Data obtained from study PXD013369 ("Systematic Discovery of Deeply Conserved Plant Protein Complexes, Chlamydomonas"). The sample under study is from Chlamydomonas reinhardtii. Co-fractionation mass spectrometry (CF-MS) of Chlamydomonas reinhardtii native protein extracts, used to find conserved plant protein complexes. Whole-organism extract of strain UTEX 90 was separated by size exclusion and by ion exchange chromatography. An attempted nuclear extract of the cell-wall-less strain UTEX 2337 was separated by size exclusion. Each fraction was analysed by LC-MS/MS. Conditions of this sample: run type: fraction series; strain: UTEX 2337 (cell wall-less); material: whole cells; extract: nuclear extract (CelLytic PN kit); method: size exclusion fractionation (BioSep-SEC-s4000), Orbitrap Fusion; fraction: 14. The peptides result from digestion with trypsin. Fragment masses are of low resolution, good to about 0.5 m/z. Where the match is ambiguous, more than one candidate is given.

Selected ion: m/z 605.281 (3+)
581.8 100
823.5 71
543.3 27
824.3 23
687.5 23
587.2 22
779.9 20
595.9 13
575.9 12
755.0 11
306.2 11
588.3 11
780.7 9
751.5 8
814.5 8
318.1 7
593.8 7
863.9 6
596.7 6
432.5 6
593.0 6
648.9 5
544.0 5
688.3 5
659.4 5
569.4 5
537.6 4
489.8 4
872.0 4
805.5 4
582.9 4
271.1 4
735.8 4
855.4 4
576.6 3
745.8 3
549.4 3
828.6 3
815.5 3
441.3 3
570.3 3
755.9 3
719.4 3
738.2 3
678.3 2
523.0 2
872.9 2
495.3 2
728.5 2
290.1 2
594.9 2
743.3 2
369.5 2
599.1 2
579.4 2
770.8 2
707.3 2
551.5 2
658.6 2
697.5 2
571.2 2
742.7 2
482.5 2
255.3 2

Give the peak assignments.
y2 +MR 306.2
y11++ 687.5
y12++ +Q 751.5
y13++ +G 779.9
y14++ +S 823.5
y15++ +P 872.0
y15+++ 581.8
b5 441.3
b14++ 755.0
b9 or y14-H2O++ 814.5

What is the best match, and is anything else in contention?
APSGQGTNTFDRFEMR
Reliability: 0.99

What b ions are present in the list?
b5 and b14.

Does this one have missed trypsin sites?
1, C-terminal to R12.

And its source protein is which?
Small ribosomal subunit protein uS10 domain-containing protein (CHLRE_16g660150v5, A0A2K3CTK0), residues 70 to 85.